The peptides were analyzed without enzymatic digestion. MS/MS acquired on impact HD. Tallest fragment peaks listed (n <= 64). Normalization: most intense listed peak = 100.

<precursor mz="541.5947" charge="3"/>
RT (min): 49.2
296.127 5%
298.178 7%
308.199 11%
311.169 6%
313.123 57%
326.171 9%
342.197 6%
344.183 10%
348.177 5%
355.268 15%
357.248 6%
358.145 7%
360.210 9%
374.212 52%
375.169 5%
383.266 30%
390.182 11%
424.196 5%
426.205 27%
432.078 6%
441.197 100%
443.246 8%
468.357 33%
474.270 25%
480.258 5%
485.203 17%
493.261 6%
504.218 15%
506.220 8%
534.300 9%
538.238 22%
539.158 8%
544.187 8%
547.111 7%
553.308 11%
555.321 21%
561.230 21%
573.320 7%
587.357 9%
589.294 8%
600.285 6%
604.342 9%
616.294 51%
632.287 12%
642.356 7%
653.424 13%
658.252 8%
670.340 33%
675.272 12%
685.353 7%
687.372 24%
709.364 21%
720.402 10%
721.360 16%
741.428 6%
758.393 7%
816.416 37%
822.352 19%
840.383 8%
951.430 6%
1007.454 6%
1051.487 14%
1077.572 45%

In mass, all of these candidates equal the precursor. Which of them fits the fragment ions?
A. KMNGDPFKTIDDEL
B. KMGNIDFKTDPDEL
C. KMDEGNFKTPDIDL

C = KMDEGNFKTPDIDL. Count the b and y ions that match: 0 for A, 0 for B and 8 for C.

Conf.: confident, 99%
Ion assignments: 616.294: y11-NH3++ | 561.230: b5 | 822.352: b7 | 504.218: b4 | 1051.487: b9 | 632.287: b11++ | 675.272: b6 | 360.210: y3 | 658.252: b6-NH3 | 358.145: b3-NH3 | 342.197: y3-H2O | 375.169: b3